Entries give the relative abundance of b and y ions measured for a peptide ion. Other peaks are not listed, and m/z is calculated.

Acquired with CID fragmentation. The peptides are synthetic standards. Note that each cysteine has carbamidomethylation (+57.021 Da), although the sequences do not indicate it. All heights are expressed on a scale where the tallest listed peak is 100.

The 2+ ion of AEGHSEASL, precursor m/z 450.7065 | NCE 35
132.102;14 <y1> | 201.087;18 <b2> | 219.134;47 <y2> | 290.171;6 <y3> | 341.643;4 <b7 2+>
385.159;39 <b8 2+> | 395.167;45 <b4> | 415.188;4 <y8 2+> | 419.214;16 <y4> | 482.199;4 <b5>
506.246;6 <y5> | 611.242;20 <b6> | 682.279;75 <b7> | 700.326;22 <y7> | 769.311;100 <b8>

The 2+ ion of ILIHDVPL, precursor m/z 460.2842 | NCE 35
227.175;3 <b2> | 229.155;75 <y2> | 328.223;1 <y3> | 346.211;1 <b6 2+> | 394.737;38 <b7 2+>
403.742;1 <y7 2+> | 443.250;2 <y4> | 580.309;1 <y5> | 592.345;2 <b5> | 691.414;100 <b6>
693.393;10 <y6> | 788.466;3 <b7> | 806.477;2 <y7>

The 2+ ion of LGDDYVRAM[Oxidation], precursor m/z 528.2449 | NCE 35
166.053;7 <y1> | 171.113;8 <b2> | 237.090;12 <y2> | 286.140;14 <b3> | 328.165;1 <y5 2+>
385.679;2 <y6 2+> | 393.191;88 <y3> | 401.167;37 <b4> | 443.192;9 <y7 2+> | 445.722;2 <b8 2+>
471.703;7 <y8 2+> | 492.260;100 <y4> | 564.230;30 <b5> | 655.323;47 <y5> | 663.298;26 <b6>
770.350;25 <y6> | 819.400;18 <b7> | 885.377;32 <y7> | 890.437;16 <b8> | 942.399;25 <y8>

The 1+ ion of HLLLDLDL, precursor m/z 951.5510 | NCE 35
364.234;10 <b3> | 477.318;13 <b4> | 592.345;42 <b5> | 701.408;11 <y6> | 705.429;65 <b6>
814.492;4 <y7> | 820.456;100 <b7>

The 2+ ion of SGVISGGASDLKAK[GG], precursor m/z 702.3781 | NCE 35
244.129;21 <b3> | 261.156;18 <y1> | 332.193;26 <y2> | 357.213;11 <b4> | 423.738;1 <y7 2+>
444.245;13 <b5> | 460.288;31 <y3> | 480.759;5 <y9 2+> | 501.267;7 <b6> | 524.275;7 <y10 2+>
558.288;5 <b7> | 572.304;10 <b13 2+> | 573.372;44 <y4> | 580.817;52 <y11 2+> | 629.325;21 <b8>
630.351;12 <y12 2+> | 658.862;2 <y13 2+> | 688.399;28 <y5> | 716.357;6 <b9> | 775.431;66 <y6>
831.384;22 <b10> | 846.468;21 <y7> | 903.489;37 <y8> | 944.468;19 <b11> | 960.511;73 <y9>
1047.543;100 <y10> | 1072.563;19 <b12> | 1143.600;28 <b13> | 1160.627;10 <y11>